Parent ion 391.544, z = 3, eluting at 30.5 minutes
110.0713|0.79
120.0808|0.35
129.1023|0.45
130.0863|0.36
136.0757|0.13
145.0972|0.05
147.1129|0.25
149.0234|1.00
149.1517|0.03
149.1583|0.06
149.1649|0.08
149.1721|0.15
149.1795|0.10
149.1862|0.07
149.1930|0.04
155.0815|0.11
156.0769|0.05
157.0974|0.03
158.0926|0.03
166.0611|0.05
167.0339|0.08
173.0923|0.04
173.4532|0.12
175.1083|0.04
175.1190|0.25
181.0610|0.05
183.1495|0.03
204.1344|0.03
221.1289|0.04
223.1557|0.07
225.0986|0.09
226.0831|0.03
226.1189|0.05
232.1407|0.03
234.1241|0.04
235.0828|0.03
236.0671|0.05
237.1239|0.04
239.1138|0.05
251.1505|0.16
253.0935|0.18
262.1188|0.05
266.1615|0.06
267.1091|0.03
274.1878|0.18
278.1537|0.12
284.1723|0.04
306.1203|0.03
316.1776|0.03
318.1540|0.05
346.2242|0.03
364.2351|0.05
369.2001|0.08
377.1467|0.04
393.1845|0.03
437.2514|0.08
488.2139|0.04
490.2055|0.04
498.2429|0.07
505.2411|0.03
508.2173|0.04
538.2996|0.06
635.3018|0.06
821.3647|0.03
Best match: N[Deamidated]HTATHLLHK
Estimated probability: 0.25
Precursor neutral mass: 1171.610 Da
Fragment ions:
mz,ion
110.0713,Imm-H
129.1023,y(1)-H2O
130.0863,y(1)-NH3
147.1129,y(1)
225.0986,a(2)
235.0828,b(2)-H2O
236.0671,b(2)-NH3
253.0935,b(2)
266.1615,y(2)-H2O
284.1723,y(2)
364.2351,HLL internal
505.2411,b(9)-NH3^2
508.2173,b(5)-H2O

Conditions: Species: Fusobacterium nucleatum subsp. nucleatum ATCC 23726. Conditions of this sample: strain: ATCC 23726; material: cells; genome: NZ_CP028109.1. The protease used was trypsin. Note that the data were acquired on Orbitrap Fusion with HCD fragmentation.